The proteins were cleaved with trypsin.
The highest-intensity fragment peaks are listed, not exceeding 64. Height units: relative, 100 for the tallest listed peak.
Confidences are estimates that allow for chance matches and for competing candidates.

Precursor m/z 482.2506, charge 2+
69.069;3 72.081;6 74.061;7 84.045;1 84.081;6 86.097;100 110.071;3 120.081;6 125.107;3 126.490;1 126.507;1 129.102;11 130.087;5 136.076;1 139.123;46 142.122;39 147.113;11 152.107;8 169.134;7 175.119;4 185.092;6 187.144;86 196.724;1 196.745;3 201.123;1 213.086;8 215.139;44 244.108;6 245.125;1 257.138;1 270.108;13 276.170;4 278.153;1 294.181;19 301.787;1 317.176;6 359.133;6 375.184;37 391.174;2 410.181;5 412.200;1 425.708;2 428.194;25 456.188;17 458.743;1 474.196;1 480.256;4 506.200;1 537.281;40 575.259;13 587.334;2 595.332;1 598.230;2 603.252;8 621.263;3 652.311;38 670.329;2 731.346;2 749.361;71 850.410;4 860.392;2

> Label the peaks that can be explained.
imm L/I (86.097); a2 (187.144); y6 (749.361); b2 (215.139); y4 (537.281); y5 (652.311); y6²⁺ (375.184); y2 (294.181); int(PDGW) (456.188); int(PDG) (270.108); y1-H2O (129.102); y1 (147.113); int(PD) (213.086); int(PDGWF) (603.252); imm T (74.061); imm K-NH3 (84.081); imm F (120.081); int(DGW) (359.133); int(PD-CO) (185.092); int(GW) (244.108); y1-NH3 (130.087); y3 (480.256); y2-H2O (276.170); y7 (850.410); int(GWF) (391.174); y7²⁺ (425.708); y6-H2O (731.346); int(DGWF) (506.200)

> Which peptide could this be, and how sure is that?
ITPDGWFK [near certain, 99%]